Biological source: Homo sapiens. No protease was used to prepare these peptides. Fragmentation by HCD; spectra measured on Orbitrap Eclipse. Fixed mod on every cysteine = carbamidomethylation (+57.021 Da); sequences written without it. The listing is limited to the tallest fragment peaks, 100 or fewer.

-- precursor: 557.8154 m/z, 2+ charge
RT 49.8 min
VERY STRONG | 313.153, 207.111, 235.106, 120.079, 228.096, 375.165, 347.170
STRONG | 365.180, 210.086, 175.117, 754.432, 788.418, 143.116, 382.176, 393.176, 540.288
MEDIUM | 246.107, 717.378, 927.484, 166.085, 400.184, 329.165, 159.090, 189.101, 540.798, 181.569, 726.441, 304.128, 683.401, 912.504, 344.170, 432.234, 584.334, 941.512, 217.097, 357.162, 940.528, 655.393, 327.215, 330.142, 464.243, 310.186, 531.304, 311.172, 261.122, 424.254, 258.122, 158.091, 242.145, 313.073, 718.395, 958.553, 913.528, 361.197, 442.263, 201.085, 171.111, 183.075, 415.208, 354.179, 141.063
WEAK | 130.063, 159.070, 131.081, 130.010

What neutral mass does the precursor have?
By the relation M = (m/z − 1.00728) × 2, M is 1113.616 Da.

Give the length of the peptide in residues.
9 residues.

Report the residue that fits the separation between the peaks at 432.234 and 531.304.
Subtraction gives 99.070, which matches the residue mass of valine (V) (99.068).

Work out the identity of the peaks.
m/z 175.117: y1
m/z 361.197: y2
m/z 432.234: y3
m/z 531.304: y4
m/z 717.378: y5
m/z 788.418: y6
m/z 171.111: b2
m/z 327.215: b3
m/z 584.334: b5
m/z 683.401: b6
m/z 754.432: b7
m/z 940.528: b8
m/z 158.091: y1-NH3
m/z 344.170: y2-NH3
m/z 415.208: y3-NH3
m/z 927.484: y7-NH3
m/z 464.243: y7-NH3 2+
m/z 310.186: b3-NH3
m/z 143.116: a2
m/z 726.441: a7
m/z 159.090: W immonium

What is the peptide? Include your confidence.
{"GIRAWVAWR": "confident, 99%"}

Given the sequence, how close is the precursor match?
Using the theoretical m/z of 557.8171, one obtains an error of -3.0 ppm.